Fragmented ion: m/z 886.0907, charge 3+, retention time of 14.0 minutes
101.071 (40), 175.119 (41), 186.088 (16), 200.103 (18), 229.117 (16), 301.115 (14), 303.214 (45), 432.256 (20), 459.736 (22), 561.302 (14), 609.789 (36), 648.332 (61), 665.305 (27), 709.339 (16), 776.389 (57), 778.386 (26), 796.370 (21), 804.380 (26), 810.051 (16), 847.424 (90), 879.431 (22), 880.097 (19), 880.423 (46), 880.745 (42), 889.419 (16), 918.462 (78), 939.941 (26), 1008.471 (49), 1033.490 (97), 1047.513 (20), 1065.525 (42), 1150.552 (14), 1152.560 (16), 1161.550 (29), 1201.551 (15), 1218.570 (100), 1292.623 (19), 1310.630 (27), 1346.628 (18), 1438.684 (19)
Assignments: 1218.570: y(11), 1033.490: y(9), 847.424: y(7), 918.462: y(8), 648.332: y(5), 776.389: y(6), 1008.471: y(19)++, 303.214: y(2), 1065.525: b(10), 175.119: y(1), 101.071: immonium Q, 609.789: y(11)++, 1161.550: y(10), 665.305: y(12)-NH3++, 1310.630: b(13), 778.386: b(7), 939.941: y(18)++, 459.736: y(8)++, 879.431: b(8), 796.370: y(15)++, 432.256: y(3), 1047.513: b(10)-H2O, 1292.623: b(13)-H2O, 1438.684: b(14), 1346.628: y(12), 200.103: internal-AQ, 186.088: internal-QG, 1152.560: b(11), 810.051: y(23)+++, 709.339: y(13)++, 229.117: b(2), 889.419: y(17)++, 1201.551: y(11)-NH3, 1150.552: y(22)++, 561.302: y(4), 301.115: internal-DQG
Likeliest peptide: LDQGNLHTSVSSAQGQDAAQSEEKR [confident]
PTMs: none | Molecular formula: C106H174N36O44 | Theoretical neutral mass: 2655.2485 Da | Share of listed intensity explained: 90% | From protein: Cornulin (CRNN, Q9UBG3) | Protein positions: 455-479 | Protein's organism: Homo sapiens

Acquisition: The sample originates from Homo sapiens. Sample conditions: material: sperm; extract: acid-extracted protamines, gel bands of protamine 1 and 2. The proteins underwent trypsin digestion. Data acquired on Orbitrap Fusion Lumos.